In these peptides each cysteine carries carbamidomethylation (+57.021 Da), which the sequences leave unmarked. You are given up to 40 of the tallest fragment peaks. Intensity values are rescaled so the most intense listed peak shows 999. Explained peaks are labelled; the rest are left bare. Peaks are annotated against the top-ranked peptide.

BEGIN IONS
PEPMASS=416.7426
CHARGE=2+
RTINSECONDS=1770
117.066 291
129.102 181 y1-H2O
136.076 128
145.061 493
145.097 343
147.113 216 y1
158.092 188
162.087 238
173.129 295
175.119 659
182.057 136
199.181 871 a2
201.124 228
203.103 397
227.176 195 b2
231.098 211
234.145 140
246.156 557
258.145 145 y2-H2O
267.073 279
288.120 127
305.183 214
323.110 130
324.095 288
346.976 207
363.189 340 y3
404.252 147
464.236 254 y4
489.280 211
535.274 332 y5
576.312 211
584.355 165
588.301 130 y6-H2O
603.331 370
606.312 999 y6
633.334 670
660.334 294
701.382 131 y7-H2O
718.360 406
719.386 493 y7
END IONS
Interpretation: ILAATSEK [99%]
Calculated monoisotopic mass: 831.4702 Da
Precursor mass error: +0.6 ppm
Matched intensity: 35%
Bond coverage: 6 of 7
Protein: Anti-sigma-F factor antagonist RsfB (rsfB, P9WGE1)
Protein positions: 66-73
Taxon: Mycobacterium tuberculosis
Neutral mass: 831.471 Da
Order not fixed by the main ion series: S6-E7

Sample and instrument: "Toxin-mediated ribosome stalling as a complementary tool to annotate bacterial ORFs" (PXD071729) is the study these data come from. The specimen is from Mycobacterium tuberculosis H37Rv. Cleaved with trypsin. Mass spectrometer used: Orbitrap Eclipse.